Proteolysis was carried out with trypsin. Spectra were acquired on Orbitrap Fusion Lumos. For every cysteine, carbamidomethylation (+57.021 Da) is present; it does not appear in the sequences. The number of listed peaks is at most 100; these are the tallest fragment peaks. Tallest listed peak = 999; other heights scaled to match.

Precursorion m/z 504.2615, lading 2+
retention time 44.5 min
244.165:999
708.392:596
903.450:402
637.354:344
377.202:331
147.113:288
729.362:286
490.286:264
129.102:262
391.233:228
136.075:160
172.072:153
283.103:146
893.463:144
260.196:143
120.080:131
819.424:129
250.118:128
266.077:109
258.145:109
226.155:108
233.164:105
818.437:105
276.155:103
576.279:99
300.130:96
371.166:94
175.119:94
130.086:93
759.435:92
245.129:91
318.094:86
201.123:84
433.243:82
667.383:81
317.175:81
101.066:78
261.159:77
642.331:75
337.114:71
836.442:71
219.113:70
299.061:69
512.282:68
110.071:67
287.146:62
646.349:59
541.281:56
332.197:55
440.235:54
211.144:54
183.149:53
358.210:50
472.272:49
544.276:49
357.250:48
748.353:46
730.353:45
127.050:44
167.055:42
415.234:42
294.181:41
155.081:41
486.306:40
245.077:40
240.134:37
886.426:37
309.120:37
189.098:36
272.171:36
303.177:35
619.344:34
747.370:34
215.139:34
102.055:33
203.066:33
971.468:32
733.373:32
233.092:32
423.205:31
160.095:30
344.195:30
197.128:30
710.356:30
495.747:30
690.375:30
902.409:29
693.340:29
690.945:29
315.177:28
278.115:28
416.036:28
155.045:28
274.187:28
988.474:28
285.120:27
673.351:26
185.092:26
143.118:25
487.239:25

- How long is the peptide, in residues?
  The peptide has 9 residues.

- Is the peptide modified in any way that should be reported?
  The answer is no.

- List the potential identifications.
  NGQAFLTEK - near certain, 99%

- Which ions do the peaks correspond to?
  imm(E) at 102.055 | imm(F) at 120.080 | y1-H2O at 129.102 | y1-NH3 at 130.086 | y1 at 147.113 | b2-NH3 at 155.045 | b2 at 172.072 | y2-H2O at 258.145 | y2 at 276.155 | b3-NH3 at 283.103 | b3 at 300.130 | internal AFL at 332.197 | b4 at 371.166 | y3 at 377.202 | internal AFLT at 433.243 | y4-H2O at 472.272 | y4 at 490.286 | precursor-NH3++ at 495.747 | y5-H2O at 619.344 | y5 at 637.354 | y6-H2O at 690.375 | y6 at 708.392 | y7-H2O at 818.437 | y7-NH3 at 819.424 | y7 at 836.442 | y8 at 893.463

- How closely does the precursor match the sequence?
  With a calculated m/z of 504.2615, the error comes to +0.1 ppm.

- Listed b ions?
  b2, b3 and b4.

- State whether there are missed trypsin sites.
  Zero.

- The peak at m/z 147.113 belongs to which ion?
  The ion y1 accounts for m/z 147.113: the last residue (K), charge 1+.